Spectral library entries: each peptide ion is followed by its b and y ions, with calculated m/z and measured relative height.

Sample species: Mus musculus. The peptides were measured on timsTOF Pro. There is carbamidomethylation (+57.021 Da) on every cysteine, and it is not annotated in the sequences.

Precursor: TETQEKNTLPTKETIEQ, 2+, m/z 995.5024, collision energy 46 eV
389.203 666 y(3)
460.204 756 b(4)
490.251 115 y(4)
589.246 474 b(5)
619.293 615 y(5)
717.341 371 b(6)
747.388 512 y(6)
831.384 768 b(7)
932.432 295 b(8)
945.489 935 y(8)
1045.516 577 b(9)
1058.573 999 y(9)

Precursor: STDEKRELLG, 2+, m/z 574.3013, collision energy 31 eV
304.114 538 b(3)
431.250 394 y(4)
433.157 492 b(4)
561.251 356 b(5)
587.351 870 y(5)
715.446 741 y(6)
717.353 764 b(6)
844.489 764 y(7)
846.395 568 b(7)
959.479 620 b(8)
959.516 999 y(8)
1060.563 522 y(9)
1072.563 431 b(9)

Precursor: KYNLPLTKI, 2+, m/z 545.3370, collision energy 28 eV
361.245 320 y(3)
406.208 719 b(3)
519.293 344 b(4)
571.381 999 y(5)
616.345 440 b(5)
684.465 591 y(6)
729.429 512 b(6)
798.508 735 y(7)
830.477 464 b(7)
958.572 168 b(8)
961.572 424 y(8)

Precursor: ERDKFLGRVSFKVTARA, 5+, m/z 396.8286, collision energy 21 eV
317.193 879 y(3)
338.674 560 b(5)++
395.216 810 b(6)++
396.740 784 y(7)++
401.178 344 b(3)
418.241 999 y(4)
440.256 370 y(8)++
517.309 448 y(5)
529.273 836 b(4)
551.312 500 b(9)++
594.828 586 b(10)++
596.352 603 y(11)++
645.404 396 y(6)
652.893 792 y(12)++
668.362 672 b(11)++
676.341 594 b(5)
789.425 336 b(6)
790.475 706 y(14)++

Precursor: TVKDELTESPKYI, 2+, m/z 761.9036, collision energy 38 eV
295.165 465 y(2)
329.218 344 b(3)
444.245 740 b(4)
520.313 999 y(4)
573.288 663 b(5)
607.345 181 y(5)
686.372 413 b(6)
736.388 405 y(6)
787.420 181 b(7)
837.435 715 y(7)
916.462 500 b(8)
950.519 293 y(8)
1003.494 388 b(9)
1079.562 215 y(9)

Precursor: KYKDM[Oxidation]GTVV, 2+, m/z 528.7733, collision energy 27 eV
420.261 675 b(3)
535.287 999 b(4)
682.323 882 b(5)
739.344 661 b(6)
765.381 117 y(7)
840.392 895 b(7)
928.444 571 y(8)
939.460 506 b(8)

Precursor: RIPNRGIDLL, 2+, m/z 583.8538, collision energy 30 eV
481.288 388 b(4)
530.318 999 y(5)
637.389 281 b(5)
800.462 291 y(7)
807.495 446 b(7)
897.515 330 y(8)
1010.599 592 y(9)

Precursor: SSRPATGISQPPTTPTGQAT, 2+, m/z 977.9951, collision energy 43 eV
331.172 314 b(3)
376.183 166 y(4)
574.283 999 y(6)
600.310 285 b(6)
657.331 411 b(7)
675.331 297 y(7)
770.416 480 b(8)
776.378 131 y(8)
857.448 382 b(9)
873.431 377 y(9)
970.484 251 y(10)
985.506 314 b(10)
1082.559 337 b(11)

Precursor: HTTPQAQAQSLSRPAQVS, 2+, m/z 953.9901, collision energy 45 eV
340.162 999 b(3)
565.273 972 b(5)
657.368 270 y(6)
744.400 283 y(7)
835.406 675 b(8)
857.484 621 y(8)
963.464 500 b(9)
1072.575 472 y(10)

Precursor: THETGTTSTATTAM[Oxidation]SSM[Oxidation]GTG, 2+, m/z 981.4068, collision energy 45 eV
381.144 567 y(4)
468.176 675 y(5)
526.226 797 b(5)
555.208 999 y(6)
627.273 540 b(6)
702.243 580 y(7)
728.321 162 b(7)
773.280 688 y(8)
815.353 675 b(8)
874.328 635 y(9)
916.401 338 b(9)
975.376 810 y(10)
987.438 270 b(10)
1046.413 702 y(11)
1088.485 540 b(11)

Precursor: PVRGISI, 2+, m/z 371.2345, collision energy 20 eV
353.230 192 b(3)
410.251 261 b(4)
523.335 999 b(5)
545.341 295 y(5)
610.367 848 b(6)
644.409 903 y(6)

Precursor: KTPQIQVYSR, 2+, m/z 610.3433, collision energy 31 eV
425.214 262 y(3)
455.261 468 b(4)
524.283 412 y(4)
568.345 516 b(5)
652.341 484 y(5)
696.404 500 b(6)
765.425 571 y(6)
795.472 500 b(7)
893.484 412 y(7)
990.537 999 y(8)
1091.584 626 y(9)

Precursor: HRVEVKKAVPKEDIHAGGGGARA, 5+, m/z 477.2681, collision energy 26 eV
374.215 356 y(4)
377.191 500 y(9)++
431.236 376 y(5)
474.791 568 b(8)++
488.258 68 y(6)
491.247 540 y(11)++
522.278 410 b(4)
524.325 438 b(9)++
545.279 678 y(7)
555.768 999 y(12)++
616.316 417 y(8)
619.815 431 y(13)++
621.347 465 b(5)
668.342 561 y(14)++
717.876 527 y(15)++
749.442 335 b(6)
753.375 322 y(9)
753.395 301 y(16)++
866.459 267 y(10)
877.537 349 b(7)